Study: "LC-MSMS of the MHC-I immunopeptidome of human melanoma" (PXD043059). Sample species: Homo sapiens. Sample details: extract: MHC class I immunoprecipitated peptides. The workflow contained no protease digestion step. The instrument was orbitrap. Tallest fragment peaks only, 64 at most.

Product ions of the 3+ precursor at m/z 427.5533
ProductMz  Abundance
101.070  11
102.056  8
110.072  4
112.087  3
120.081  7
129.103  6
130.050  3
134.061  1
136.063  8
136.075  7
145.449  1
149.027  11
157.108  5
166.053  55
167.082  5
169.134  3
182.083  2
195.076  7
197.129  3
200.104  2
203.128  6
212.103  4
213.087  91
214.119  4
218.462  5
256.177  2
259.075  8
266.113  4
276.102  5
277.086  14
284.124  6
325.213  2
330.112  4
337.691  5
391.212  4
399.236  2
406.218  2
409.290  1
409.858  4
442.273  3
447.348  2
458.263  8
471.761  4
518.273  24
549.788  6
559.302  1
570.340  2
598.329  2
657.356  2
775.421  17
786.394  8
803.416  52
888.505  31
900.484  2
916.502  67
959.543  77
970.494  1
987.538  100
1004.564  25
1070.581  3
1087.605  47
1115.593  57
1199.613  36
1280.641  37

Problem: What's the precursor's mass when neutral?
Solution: 1279.638 Da, obtained as 3 × (m/z − 1.00728).

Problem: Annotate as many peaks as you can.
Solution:
y1 166.053
b2 256.177
b4 518.273
b5^2+ 337.691
b6 803.416
b7 916.502
b8 987.538
b9 1115.593
y2-H2O 276.102
y2-NH3 277.086
b2-NH3^2+ 120.081
b6-NH3 786.394
b9-NH3^2+ 549.788
a6 775.421
a7 888.505
a8 959.543
a9 1087.605
prec-CH4SO^3+ 406.218
prec 1280.641
internal AQ 200.104
internal REI 399.236
imm(Q) 101.070
imm(E) 102.056
imm(R-NH3) 112.087

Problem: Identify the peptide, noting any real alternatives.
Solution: RVFDREIAQM(+15.99) - firm